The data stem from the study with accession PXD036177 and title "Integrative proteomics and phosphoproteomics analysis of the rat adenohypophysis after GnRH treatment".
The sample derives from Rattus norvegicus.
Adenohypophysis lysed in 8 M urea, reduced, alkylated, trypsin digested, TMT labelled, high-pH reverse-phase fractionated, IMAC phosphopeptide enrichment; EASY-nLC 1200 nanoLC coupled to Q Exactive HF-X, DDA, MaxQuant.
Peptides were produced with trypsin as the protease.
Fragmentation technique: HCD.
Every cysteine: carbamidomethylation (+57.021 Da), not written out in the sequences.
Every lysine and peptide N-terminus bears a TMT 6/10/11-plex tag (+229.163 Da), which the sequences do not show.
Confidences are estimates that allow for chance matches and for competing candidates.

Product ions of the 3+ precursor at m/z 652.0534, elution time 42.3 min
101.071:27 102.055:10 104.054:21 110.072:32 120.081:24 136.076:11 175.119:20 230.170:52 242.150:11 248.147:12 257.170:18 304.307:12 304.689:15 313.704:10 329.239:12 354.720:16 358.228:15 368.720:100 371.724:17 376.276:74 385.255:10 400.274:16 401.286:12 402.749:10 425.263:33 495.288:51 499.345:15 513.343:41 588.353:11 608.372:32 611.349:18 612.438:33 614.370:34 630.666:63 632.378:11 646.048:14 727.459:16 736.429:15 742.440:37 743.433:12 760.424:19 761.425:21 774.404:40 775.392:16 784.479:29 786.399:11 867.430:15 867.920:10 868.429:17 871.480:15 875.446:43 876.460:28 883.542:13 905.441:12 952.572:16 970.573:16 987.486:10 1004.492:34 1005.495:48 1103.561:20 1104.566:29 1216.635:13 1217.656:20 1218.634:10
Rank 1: VLAVN[Deamidated]GVSLEGATHK
Probability: 0.98
PTMs: deamidation on N5; Formula: C81[13C]8H150N20[15N]2O26; Intensity explained: 30%; Bonds covered: 10 of 14; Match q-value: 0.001; Protein: Tyrosine-protein phosphatase non-receptor type 13 (Ptpn13, G3V9S3); Residues: 1412-1426; Residues the ladder does not order: L2-V4, G11-T13
Annotated peaks:
ion	m/z
y1	376.276
y2	513.343
y2++	257.170
y5	742.440
y5++	371.724
y6	871.480
b1	329.239
b4	612.438
b5	727.459
b6	784.479
b7	883.542
b8	970.573
b8-H2O	952.572
prec-H2O+++	646.048
immonium E	102.055
immonium H	110.072
intact tag	230.170